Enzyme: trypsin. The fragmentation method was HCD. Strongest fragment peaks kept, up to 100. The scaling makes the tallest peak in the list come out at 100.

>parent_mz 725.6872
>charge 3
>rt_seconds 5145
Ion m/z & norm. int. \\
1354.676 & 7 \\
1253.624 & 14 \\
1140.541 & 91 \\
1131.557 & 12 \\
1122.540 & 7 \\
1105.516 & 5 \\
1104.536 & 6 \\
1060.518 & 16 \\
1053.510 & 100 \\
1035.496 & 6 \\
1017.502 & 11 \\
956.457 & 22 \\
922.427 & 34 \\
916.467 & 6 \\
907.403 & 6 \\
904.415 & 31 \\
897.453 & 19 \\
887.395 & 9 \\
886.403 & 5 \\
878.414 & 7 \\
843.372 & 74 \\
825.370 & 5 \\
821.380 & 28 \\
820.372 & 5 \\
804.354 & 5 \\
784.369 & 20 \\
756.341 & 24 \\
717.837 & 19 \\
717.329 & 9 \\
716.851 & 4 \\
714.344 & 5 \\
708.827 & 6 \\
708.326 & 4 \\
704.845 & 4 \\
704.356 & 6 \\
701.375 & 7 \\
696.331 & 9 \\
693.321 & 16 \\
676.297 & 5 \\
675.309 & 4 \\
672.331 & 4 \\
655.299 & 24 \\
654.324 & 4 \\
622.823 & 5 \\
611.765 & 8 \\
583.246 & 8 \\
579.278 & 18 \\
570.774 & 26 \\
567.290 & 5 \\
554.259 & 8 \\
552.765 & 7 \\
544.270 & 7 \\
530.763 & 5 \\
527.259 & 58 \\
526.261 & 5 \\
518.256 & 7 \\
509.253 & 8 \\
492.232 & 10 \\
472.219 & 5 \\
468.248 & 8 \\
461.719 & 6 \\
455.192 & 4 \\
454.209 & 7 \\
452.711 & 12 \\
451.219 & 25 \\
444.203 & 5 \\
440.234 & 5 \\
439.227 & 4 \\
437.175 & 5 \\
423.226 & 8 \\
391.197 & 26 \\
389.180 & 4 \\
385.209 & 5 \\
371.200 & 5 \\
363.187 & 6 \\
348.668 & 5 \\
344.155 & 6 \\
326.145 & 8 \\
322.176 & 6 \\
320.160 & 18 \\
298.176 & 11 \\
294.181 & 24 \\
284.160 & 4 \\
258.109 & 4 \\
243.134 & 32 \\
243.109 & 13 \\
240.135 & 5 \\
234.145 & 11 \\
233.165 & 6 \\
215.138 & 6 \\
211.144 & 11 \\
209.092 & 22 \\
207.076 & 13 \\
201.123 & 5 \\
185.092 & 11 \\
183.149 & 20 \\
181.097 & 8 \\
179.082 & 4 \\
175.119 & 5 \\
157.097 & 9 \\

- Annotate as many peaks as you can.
  234.15: y2
363.19: y3
492.23: y4
655.30: y5
756.34: y6
843.37: y7
956.46: y8
1053.51: y9
527.26: y9²⁺
1140.54: y10
570.77: y10²⁺
1253.62: y11
1354.68: y12
209.09: b2
322.18: b3
451.22: b4
579.28: b5
693.32: b6
821.38: b7
922.43: b8
1122.54: b10
825.37: y7-H2O
518.26: y9-H2O²⁺
675.31: b6-H2O
676.30: b6-NH3
804.35: b7-NH3
904.42: b8-H2O
1017.50: b9-H2O
1104.54: b10-H2O
1105.52: b10-NH3
181.10: a2
294.18: a3
423.23: a4
157.10: internal-SP-CO
183.15: internal-PL-CO
185.09: internal-SP
201.12: internal-IS
211.14: internal-PL
215.14: internal-TI
243.11: internal-QN
243.13: internal-LE
258.11: internal-EQ
298.18: internal-ISP
326.15: internal-NQT-H2O
344.16: internal-NQT
385.21: internal-SPLS
468.25: internal-PLEQ
472.22: internal-QNQT

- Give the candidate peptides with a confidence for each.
  1) [-17.0265]-QPLEQNQTISPLSTYEESK 99%

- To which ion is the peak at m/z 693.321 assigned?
  The signal at m/z 693.321 corresponds to b6, namely the first 6 residues (QPLEQN), charge 1+.